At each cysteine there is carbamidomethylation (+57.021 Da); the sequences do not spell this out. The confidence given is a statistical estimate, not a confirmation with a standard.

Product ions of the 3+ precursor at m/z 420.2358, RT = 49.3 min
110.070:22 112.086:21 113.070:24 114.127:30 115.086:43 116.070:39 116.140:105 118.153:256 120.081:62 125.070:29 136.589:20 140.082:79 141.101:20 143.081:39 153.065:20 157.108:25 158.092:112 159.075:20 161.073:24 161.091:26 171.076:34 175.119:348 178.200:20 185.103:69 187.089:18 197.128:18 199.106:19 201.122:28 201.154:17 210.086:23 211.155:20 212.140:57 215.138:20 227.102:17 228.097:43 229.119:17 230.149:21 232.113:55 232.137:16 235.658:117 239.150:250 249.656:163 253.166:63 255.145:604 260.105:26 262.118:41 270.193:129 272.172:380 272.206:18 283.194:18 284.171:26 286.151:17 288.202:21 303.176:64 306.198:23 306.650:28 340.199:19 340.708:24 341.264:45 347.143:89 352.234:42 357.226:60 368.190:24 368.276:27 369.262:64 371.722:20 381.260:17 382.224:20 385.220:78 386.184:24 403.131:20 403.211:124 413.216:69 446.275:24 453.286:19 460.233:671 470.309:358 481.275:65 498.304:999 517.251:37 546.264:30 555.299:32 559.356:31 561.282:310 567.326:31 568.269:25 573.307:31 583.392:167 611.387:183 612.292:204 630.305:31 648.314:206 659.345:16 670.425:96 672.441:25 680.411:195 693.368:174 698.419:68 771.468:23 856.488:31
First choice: VR(me)VELSTGMPR
Probability: 0.85
Could also be: n/a
Precursor mass error: -0.6 ppm
Share of listed intensity explained: 65%
From protein: Serine/arginine-rich splicing factor 7 (Srsf7, Q8BL97)
Precursor neutral mass: 1257.686 Da
Matched peaks: R-NH3 immonium (112.086) | y2++ (136.589) | y1-H2O (157.108) | y1-NH3 (158.092) | internal TG (159.075) | y1 (175.119) | internal LS (201.122) | internal VE (229.119) | b4++ (249.656) | b2-NH3 (253.166) | y2-NH3 (255.145) | b2 (270.193) | y2 (272.172) | b5++ (306.198) | b6-H2O++ (340.708) | a3 (341.264) | b3-NH3 (352.234) | b3 (369.262) | y3-NH3 (386.184) | y3 (403.211) | y4 (460.233) | a4 (470.309) | b4-NH3 (481.275) | b4 (498.304) | y5 (561.282) | a5 (583.392) | b5 (611.387) | y6-H2O (630.305) | y6 (648.314) | a6 (670.425) | b6-H2O (680.411) | b6 (698.419) | b8 (856.488)

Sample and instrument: Organism(s): Mus musculus. Sample details: strain: C57BL/6; material: primary cortical neurons (embryonic, 7 days in vitro); medium: neurobasal medium with B27; extract: N-terminal peptide enrichment (TAILS); fraction: fraction 1. Proteolytic enzyme: trypsin. How were the spectra acquired? On LTQ Orbitrap, using HCD.